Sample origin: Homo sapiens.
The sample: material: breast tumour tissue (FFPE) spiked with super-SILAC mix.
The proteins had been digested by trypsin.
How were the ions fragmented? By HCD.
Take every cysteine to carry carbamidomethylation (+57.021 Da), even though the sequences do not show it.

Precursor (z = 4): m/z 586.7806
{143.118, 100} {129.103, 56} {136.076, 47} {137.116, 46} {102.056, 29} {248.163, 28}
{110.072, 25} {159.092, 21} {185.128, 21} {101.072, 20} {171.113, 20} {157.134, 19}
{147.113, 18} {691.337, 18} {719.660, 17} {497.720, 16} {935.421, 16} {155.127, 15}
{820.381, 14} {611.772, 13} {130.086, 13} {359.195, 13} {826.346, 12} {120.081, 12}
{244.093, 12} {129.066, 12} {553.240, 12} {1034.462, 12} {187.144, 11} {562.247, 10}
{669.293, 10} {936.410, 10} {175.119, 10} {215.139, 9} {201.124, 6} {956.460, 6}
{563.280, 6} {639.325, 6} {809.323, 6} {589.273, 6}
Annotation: 147.113 y1, 248.163 y2, 563.280 y4, 691.337 y6, 820.381 y7, 935.421 y8, 1034.462 y9, 171.113 b2, 129.103 y1-H2O, 130.086 y1-NH3, 359.195 y3-H2O, 143.118 a2, 129.066 int GA, 244.093 int QN[Deamidated], 101.072 imm Q, 102.056 imm E, 110.072 imm H, 159.092 imm W
Candidate: AVQN[Deamidated]SSRHDGKEVDEGAWETK
Match confidence: less likely
Alternatives: AVQNSSRHDGKEVDEGAWETK via the M+1 peak (less likely); AVQ[Deamidated]NSSRHDGKEVDEGAWETK (less likely)
Source protein: Protein LYRIC (MTDH, Q86UE4)
Position in protein: 175-195
Organism: Homo sapiens
Precursor neutral mass: 2343.093 Da